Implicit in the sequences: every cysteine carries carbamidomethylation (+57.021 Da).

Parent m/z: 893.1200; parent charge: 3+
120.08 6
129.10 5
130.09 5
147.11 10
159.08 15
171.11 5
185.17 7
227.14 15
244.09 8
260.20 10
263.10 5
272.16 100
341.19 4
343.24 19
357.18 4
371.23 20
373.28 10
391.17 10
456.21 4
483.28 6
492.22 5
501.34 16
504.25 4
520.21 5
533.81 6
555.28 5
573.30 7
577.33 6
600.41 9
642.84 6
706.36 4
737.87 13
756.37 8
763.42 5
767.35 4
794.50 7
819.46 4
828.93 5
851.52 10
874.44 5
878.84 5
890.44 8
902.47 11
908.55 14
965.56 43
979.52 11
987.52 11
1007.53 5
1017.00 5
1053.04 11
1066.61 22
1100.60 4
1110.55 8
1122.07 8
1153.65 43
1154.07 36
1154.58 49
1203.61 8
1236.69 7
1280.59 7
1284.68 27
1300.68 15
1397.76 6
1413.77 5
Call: TGLVSDM[Oxidation]GIFDQIMSTGGGGHVQLLK
How sure: possible
Next best: TGLVSDMGIFDQIM[Oxidation]STGGGGHVQLLK [possible]
Protein match: Polyunsaturated fatty acid lipoxygenase ALOX15 (ALOX15, P16050)
Species: Homo sapiens
Neutral mass: 2676.338 Da
Matched peaks for the first candidate: {"120.08": "immonium F", "129.10": "y_1-H2O", "130.09": "y_1-NH3", "147.11": "y_1", "159.08": "b_2", "171.11": "GL internal", "244.09": "DQ internal", "260.20": "y_2", "263.10": "FD internal", "272.16": "b_3", "343.24": "a_4", "357.18": "DQI internal", "371.23": "b_4", "373.28": "y_3", "483.28": "y_10++", "501.34": "y_4", "504.25": "IFDQ internal", "533.81": "y_11++", "555.28": "b_6-H2O", "573.30": "b_6", "577.33": "y_12++", "600.41": "y_5", "642.84": "y_13++", "763.42": "y_15++", "794.50": "y_7", "851.52": "y_8", "890.44": "b_9", "908.55": "y_9", "965.56": "y_10", "979.52": "y_19++", "1053.04": "y_20++", "1066.61": "y_11", "1110.55": "y_21++", "1122.07": "y_22-CH4SO++", "1153.65": "y_12", "1154.07": "y_22++", "1203.61": "y_23++", "1280.59": "b_12", "1284.68": "y_13", "1397.76": "y_14"}

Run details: The sample analysed here came from Homo sapiens. Protease for the digest: trypsin. These are HCD spectra.